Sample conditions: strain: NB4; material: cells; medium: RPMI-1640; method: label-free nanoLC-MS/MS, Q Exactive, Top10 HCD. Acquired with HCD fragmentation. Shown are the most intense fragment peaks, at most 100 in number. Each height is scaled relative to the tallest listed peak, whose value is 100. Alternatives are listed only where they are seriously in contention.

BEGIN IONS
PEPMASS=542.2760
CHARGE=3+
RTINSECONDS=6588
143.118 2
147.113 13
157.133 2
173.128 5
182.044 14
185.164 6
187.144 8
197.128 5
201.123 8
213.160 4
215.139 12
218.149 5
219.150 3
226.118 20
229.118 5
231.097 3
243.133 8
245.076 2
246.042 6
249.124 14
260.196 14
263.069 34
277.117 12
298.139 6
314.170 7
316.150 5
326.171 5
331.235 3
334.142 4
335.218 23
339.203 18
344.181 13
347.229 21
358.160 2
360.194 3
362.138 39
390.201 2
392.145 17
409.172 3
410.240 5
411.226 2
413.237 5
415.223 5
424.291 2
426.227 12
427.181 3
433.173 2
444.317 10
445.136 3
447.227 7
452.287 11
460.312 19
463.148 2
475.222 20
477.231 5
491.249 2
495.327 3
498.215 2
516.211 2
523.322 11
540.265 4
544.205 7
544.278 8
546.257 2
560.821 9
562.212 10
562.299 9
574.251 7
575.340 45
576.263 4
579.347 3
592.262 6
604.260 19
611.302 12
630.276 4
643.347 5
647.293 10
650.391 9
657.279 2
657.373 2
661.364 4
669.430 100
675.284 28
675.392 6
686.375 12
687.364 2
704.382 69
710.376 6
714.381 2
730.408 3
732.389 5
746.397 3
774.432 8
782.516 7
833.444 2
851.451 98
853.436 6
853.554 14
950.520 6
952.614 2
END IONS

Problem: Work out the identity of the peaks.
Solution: 147.113 (y1+ +K); 260.196 (y2+ +L); 347.229 (y3+ +S); 460.312 (y4+ +L); 575.340 (y5+ +D); 704.382 (y6+ +E); 851.451 (y7+ +F); 426.227 (y7++); 950.520 (y8+ +V); 263.069 (b2+ +DM(ox)); 362.138 (b3+ +V); 475.222 (b4+ +I); 604.260 (b5+ +E); 686.375 (y6-H2O+); 344.181 (y6-NH3++); 833.444 (y7-H2O+); 746.397 (y13-H2O++); 298.139 (b3-CH4SO+); 411.226 (b4-CH4SO+); 540.265 (b5-CH4SO+); 611.302 (b6-CH4SO+); 710.376 (b7-CH4SO+); 334.142 (a3+); 447.227 (a4+); 173.128 (int(LS-CO)); 185.164 (int(VI-CO)); 201.123 (int(LS)); 213.160 (int(VI)); 215.139 (int(IE-CO)); 229.118 (int(DL)); 243.133 (int(IE)); 245.076 (int(ED)); 249.124 (int(FE-CO)); 277.117 (int(FE)); 314.170 (int(IEA)); 316.150 (int(DLS)); 358.160 (int(EDL)); 360.194 (int(M(ox)VI)); 392.145 (int(FED)); 413.237 (int(VIEA))

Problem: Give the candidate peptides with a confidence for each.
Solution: {"DM(ox)VIEAVFEDLSLK": 0.99}

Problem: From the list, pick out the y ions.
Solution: y1, y2, y3, y4, y5, y6, y7 and y8.

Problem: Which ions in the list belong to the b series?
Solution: b2, b3, b4 and b5.

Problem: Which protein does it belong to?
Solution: Trifunctional enzyme subunit alpha, mitochondrial (HADHA, P40939), residues 442 to 455.

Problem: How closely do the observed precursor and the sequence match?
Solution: Using the theoretical m/z of 542.2761, one obtains an error of -0.2 ppm.